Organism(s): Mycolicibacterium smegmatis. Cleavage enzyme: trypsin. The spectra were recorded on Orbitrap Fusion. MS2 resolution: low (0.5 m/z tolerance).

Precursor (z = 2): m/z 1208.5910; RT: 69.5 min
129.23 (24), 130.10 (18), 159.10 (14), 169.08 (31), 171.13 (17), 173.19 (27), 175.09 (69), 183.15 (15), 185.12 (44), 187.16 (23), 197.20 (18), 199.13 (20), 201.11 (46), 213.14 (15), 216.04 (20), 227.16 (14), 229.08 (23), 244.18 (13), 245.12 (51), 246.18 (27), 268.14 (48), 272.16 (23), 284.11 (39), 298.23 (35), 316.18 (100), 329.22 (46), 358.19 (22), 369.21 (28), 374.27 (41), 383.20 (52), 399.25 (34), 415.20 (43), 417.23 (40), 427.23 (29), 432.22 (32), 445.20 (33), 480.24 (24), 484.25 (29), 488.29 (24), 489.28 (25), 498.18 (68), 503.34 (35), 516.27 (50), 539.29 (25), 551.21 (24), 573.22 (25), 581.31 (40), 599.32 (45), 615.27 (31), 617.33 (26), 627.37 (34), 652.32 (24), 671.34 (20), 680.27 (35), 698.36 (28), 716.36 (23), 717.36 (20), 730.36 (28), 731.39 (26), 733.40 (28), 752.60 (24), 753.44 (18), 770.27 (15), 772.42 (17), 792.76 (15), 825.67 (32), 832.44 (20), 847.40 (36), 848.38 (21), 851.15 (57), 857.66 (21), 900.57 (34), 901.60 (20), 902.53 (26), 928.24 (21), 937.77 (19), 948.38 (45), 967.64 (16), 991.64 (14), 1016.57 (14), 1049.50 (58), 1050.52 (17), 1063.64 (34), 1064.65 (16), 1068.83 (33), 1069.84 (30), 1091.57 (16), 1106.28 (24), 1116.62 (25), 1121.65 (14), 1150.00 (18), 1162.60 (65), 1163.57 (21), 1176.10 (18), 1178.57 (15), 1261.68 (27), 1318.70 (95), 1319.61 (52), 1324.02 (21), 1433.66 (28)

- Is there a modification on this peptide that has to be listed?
  Yes. What should be reported: carbamidomethylation on C20.

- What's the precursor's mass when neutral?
  2415.167 Da, i.e. (m/z − 1.00728) × 2.

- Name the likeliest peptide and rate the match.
  NNGMTVVVISHDFTGLEGLC[Carbamidomethyl]PR
Reliability: confident, 98%

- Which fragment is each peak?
  y1 = 175.09, y15^2 = 851.15, b3-18 = 268.14, a2 = 201.11, b6-18 = 599.32, b4 = 417.23, b4-18 = 399.25, y16^2 or a9 = 900.57, y3 = 432.22, b7-18 = 698.36, b6 = 617.33, b7 = 716.36, b2 = 229.08, y2 = 272.16

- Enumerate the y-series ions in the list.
  y1, y2, y3 and y15.